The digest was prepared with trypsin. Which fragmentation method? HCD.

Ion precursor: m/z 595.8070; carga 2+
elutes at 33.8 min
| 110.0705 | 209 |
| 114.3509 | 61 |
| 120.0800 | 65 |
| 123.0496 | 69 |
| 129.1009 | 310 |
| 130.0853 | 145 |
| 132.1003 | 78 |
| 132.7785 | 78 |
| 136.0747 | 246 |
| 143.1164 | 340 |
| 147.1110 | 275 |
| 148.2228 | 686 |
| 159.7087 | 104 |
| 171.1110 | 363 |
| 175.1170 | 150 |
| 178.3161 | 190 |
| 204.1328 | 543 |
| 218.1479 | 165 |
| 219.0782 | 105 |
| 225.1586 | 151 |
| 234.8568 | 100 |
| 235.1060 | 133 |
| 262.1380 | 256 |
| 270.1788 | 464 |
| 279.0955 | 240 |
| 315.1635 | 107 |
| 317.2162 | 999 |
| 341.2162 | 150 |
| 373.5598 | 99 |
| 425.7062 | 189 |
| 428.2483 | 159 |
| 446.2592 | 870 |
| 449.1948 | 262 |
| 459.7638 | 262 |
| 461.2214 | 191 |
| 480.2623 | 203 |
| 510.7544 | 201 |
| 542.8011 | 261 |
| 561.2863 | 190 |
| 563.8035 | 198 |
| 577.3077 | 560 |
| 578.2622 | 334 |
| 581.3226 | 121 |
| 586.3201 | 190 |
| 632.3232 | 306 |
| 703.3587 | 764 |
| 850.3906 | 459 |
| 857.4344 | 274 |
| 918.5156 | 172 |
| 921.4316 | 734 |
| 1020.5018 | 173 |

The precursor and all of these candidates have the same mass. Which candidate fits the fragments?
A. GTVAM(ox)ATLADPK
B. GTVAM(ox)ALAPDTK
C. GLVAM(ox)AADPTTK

GLVAM(ox)AADPTTK, listed as C. How many b and y ions does each candidate match? 1 for A, 1 for B and 14 for C.

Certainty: very strong
Assignments: 129.1009 is y1-H2O, 130.0853 is y1-NH3, 143.1164 is a2, 147.1110 is y1, 171.1110 is b2, 219.0782 is internal AM(ox), 270.1788 is b3, 341.2162 is b4, 425.7062 is y8^2+, 428.2483 is y4-H2O, 446.2592 is y4, 461.2214 is y9^2+, 510.7544 is y10^2+, 561.2863 is y5, 563.8035 is precursor-CH4SO^2+, 632.3232 is y6, 703.3587 is y7, 850.3906 is y8, 857.4344 is y9-CH4SO, 921.4316 is y9, 1020.5018 is y10